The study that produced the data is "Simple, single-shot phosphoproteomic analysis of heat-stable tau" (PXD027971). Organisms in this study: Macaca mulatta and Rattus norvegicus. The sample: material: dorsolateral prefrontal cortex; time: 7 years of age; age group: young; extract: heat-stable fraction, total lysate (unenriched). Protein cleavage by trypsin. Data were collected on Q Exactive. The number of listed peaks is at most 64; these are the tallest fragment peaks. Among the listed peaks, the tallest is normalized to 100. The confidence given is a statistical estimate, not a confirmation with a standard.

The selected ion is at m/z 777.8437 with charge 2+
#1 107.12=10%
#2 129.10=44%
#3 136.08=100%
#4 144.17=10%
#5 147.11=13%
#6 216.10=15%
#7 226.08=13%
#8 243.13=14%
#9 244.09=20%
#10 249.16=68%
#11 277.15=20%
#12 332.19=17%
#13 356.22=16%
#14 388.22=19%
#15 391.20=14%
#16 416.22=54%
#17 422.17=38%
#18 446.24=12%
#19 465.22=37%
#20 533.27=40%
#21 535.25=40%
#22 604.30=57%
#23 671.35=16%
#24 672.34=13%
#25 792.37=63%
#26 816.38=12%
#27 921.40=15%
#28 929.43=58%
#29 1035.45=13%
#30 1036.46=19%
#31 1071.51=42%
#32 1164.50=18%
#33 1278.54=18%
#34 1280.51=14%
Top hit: LYNENEGMASNQGK (99%)
Formula: C63H99N19O25S | Theoretical neutral mass: 1553.6780 Da | Mass error: -3.3 ppm | Matched intensity: 57% | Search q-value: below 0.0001 | Observed mass: 1553.673 Da
Fragment assignments: 147.11 = y1, 332.19 = y3, 446.24 = y4, 533.27 = y5, 604.30 = y6, 792.37 = y8, 921.40 = y9, 1035.45 = y10, 1164.50 = y11, 1278.54 = y12, 277.15 = b2, 391.20 = b3, 129.10 = y1-H2O, 249.16 = a2, 216.10 = int. NE-CO, 226.08 = int. NE-H2O, 244.09 = int. NE, 136.08 = imm(Y)